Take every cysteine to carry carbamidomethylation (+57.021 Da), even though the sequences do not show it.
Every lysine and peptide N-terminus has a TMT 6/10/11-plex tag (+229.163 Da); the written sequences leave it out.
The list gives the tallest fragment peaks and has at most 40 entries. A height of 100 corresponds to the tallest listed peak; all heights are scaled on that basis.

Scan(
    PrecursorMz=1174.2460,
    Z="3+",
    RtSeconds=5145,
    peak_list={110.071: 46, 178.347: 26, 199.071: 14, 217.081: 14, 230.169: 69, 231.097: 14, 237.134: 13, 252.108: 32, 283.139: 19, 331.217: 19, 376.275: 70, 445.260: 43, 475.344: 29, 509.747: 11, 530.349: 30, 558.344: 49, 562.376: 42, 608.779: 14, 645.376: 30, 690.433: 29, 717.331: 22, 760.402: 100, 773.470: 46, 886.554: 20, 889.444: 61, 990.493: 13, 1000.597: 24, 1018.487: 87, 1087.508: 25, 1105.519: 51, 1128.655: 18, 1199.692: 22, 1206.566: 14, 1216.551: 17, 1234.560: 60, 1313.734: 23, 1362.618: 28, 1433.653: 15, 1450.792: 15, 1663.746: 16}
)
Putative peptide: TNISDEESEQATEMLVHNAQNLM[+15.9949]QSVK, favoured, 70% / TNISDEESEQATEM[+15.9949]LVHNAQNLMQSVK, outside chance, 25%
Observed mass: 3519.716 Da
Fragment ions for the leading candidate:
b5 760.402
b7 1018.487
y1 376.275
cleaved tag 230.169
b6 889.444
b9 1234.560
b8 1105.519
b3 558.344
y5-CH4SO 773.470
immonium H 110.071
b2 445.260
y3 562.376
internal HN 252.108
b4 645.376
a3 530.349
y2 475.344
y4 690.433
b10 1362.618
b8-H2O 1087.508
y7-CH4SO 1000.597
y10-CH4SO 1313.734
y9-CH4SO 1199.692
y6-CH4SO 886.554
b1 331.217
y8-CH4SO 1128.655
b9-H2O 1216.551
b13 1663.746
b11 1433.653
y11-CH4SO 1450.792
internal ES 217.081
a9 1206.566
internal TE 231.097
internal ES-H2O 199.071
a7 990.493
internal VH 237.134

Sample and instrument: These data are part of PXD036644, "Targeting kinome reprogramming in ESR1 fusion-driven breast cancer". Species in the dataset: Homo sapiens and Mus musculus. Conditions of this sample: material: patient-derived xenograft tumor; clinical group: ER-positive breast cancer; fraction: 04. Digestion of the proteins employed trypsin. Recorded with HCD fragmentation (instrument: LTQ Orbitrap).